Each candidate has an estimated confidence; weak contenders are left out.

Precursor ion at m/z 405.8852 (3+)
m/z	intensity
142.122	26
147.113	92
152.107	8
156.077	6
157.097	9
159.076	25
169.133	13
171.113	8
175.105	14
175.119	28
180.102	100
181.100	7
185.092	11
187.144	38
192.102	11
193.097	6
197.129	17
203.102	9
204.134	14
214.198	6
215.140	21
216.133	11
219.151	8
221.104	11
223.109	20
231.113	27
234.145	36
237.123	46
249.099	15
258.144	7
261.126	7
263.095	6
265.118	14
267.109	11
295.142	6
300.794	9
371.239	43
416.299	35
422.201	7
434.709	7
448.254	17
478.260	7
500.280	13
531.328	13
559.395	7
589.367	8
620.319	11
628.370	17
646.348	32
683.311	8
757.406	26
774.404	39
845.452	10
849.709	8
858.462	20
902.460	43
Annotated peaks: 175.119: y(1) | 371.239: y(3) | 500.280: y(4) | 628.370: y(5) | 757.406: y(6) | 858.462: y(7) | 478.260: y(8)^2 | 261.126: b(2) | 197.129: b(2)-64
Matches:
1. IM(ox)PTEKEPVR 0.90
Molecular formula: C52H90N14O17S
Monoisotopic mass: 1214.6329 Da
Precursor error: +0.7 ppm
Share of listed intensity explained: 17%
Bonds covered: 7 of 9
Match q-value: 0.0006
Protein match: Sodium-coupled neutral amino acid transporter 3 (Slc38a3, Q9JHZ9)
Residues: 455-464
Organism: Rattus norvegicus
Measured neutral mass: 1214.634 Da
Order not fixed by the main ion series: I1-M2, P8-V9

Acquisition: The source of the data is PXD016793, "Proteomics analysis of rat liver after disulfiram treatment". The sample analysed here came from Rattus norvegicus. The sample: strain: Sprague-Dawley; material: liver; treatment: none (standard diet alone); dose: 0 mg/kg body weight; medium: standard diet; time: 12 weeks. The protein sample was treated with trypsin for digestion. The mass spectrometer used was Q Exactive, with HCD as the fragmentation method.